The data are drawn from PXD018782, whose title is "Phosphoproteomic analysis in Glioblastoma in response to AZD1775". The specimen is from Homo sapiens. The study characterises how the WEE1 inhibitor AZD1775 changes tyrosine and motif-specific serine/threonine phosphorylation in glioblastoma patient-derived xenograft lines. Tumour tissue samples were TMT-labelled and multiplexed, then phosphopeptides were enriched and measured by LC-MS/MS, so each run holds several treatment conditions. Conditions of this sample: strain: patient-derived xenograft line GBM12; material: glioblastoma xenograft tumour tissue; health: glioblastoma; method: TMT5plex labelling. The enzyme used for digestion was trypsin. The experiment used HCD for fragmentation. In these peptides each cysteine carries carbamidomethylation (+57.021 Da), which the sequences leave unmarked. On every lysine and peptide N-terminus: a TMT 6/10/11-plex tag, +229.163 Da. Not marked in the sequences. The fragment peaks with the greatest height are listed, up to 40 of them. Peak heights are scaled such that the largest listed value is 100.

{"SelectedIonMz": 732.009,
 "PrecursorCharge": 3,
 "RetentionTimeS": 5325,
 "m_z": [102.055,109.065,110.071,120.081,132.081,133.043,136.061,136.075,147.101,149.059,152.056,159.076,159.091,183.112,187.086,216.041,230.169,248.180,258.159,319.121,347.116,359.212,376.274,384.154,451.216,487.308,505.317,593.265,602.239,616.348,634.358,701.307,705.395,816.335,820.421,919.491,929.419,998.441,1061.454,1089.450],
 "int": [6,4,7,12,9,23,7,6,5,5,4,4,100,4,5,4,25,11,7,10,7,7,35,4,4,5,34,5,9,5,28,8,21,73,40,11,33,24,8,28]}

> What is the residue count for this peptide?
It has 13 residues.

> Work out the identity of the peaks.
y1 +K = 376.27, y2 +E = 505.32, y3 +E = 634.36, y4 +A = 705.40, y5 +D = 820.42, y6 +V = 919.49, b1 +E = 359.21, b2 +Y(+79.97) = 602.24, b3 +V = 701.31, b4 +D = 816.34, b5 +I = 929.42, b6 +C = 1089.45, y2-H2O = 487.31, y3-H2O = 616.35, a6 = 1061.45, CW-CO internal = 319.12, CW internal = 347.12, imm. E = 102.06, imm. C(cam) = 133.04, imm. Y = 136.08, imm. W = 159.09, imm. Y(ph) = 216.04, intact tag = 230.17

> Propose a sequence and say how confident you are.
1. EY(+79.97)VDICWVDAEEK - almost certain

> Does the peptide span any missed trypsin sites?
No.

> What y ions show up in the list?
y1, y2, y3, y4, y5 and y6.

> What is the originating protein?
Zinc finger FYVE domain-containing protein 16 (ZFYVE16, Q7Z3T8), residues 1380 to 1392.